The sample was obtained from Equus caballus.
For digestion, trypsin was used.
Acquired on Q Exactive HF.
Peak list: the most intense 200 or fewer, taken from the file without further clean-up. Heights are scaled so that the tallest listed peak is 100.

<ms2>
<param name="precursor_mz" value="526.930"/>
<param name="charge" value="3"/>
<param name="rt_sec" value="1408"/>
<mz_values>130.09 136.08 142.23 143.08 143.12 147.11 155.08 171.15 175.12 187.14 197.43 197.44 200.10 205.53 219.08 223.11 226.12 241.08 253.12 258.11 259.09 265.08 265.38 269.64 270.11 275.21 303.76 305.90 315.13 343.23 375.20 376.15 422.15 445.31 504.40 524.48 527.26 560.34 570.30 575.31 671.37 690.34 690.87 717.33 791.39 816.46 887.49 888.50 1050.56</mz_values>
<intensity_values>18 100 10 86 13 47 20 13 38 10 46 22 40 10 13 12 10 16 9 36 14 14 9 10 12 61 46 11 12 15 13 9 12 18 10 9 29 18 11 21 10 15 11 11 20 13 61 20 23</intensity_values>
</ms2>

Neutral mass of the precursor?
It comes to 1577.768 Da, via (m/z − 1.00728) × 3.

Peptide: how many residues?
15 residues.

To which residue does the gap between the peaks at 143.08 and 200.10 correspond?
Here the gap is 57.02, a match for glycine (G) with its residue mass of 57.02.

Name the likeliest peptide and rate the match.
AAGAEEYAQQDAVKK (very strong, 99%)

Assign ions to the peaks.
147.11 [y1], 275.21 [y2], 445.31 [y4], 560.34 [y5], 816.46 [y7], 887.49 [y8], 1050.56 [y9], 690.34 [y12++], 143.08 [b2], 200.10 [b3], 130.09 [y1-NH3], 671.37 [y6-NH3], 241.08 [int EE-H2O], 258.11 [int GAE], 259.09 [int EE], 315.13 [int QDA], 422.15 [int EEY], 136.08 [Y immonium]

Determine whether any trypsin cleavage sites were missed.
1 (after K14).

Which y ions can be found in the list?
y1, y2, y4, y5, y7, y8, y9 and y12.

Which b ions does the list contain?
b2 and b3.

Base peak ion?
What appears at m/z 136.08 is Y immonium, namely the immonium ion of tyrosine.